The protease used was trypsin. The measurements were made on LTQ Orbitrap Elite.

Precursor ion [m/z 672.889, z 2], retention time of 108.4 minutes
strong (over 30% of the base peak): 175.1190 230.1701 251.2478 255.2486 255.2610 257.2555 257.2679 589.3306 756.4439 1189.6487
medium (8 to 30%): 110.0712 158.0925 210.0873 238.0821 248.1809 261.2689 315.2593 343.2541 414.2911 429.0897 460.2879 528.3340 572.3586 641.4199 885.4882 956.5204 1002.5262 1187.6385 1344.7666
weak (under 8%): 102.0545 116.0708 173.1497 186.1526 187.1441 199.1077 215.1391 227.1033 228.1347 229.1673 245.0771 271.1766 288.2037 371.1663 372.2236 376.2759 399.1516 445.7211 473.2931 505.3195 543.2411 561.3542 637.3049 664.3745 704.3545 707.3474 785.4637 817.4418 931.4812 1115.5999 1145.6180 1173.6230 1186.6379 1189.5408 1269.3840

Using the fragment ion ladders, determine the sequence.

The precursor at m/z 672.889, charge 2+, has a neutral mass of 1343.763 Da.

The y ions, taken from the C-terminus, build up from water plus a proton (19.018):
y1 175.1190: +156.1012 = R
y2 288.2037: +113.0847 = L/I
y4 460.2879: +172.0842 = a gap that could be A + T
y5 589.3306: +129.0427 = E
y6 704.3545: +115.0239 = D
y7 817.4418: +113.0873 = L/I
y8 931.4812: +114.0394 = N
y9 1002.5262: +71.0450 = A
Delta (MH+ - last y): 342.24 = L/I with the terminal +229.16

The b-ion series, read from the N-terminus, with a start of 1.007 (one proton):
b1 343.2541: +342.2468 = L/I with the terminal +229.16
b2 414.2911: +71.0370 = A
b3 528.3340: +114.0429 = N
b4 641.4199: +113.0859 = L/I
b5 756.4439: +115.0240 = D
b6 885.4882: +129.0443 = E
b7 956.5204: +71.0322 = A
Delta (MH+ - H2O - last b): 370.24 = an open gap

Joining the ladders at b 956.5204 and y 288.2037: 101.05 = T

The matched peptide is [TMT6plex]-LANLDEATLR, calculated mass 1343.761 Da. Telling L from I takes more than these masses.

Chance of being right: 99%
Fragment matches: {"175.1190": "y1", "288.2037": "y2", "460.2879": "y4", "589.3306": "y5", "704.3545": "y6", "817.4418": "y7", "931.4812": "y8", "1002.5262": "y9", "343.2541": "b1", "414.2911": "b2", "528.3340": "b3", "641.4199": "b4", "756.4439": "b5", "885.4882": "b6", "956.5204": "b7", "158.0925": "y1-NH3", "271.1766": "y2-NH3", "372.2236": "y3-NH3", "315.2593": "a1", "664.3745": "prec-NH3(2+)", "1344.7666": "prec", "102.0545": "imm. E", "230.1701": "tag ion"}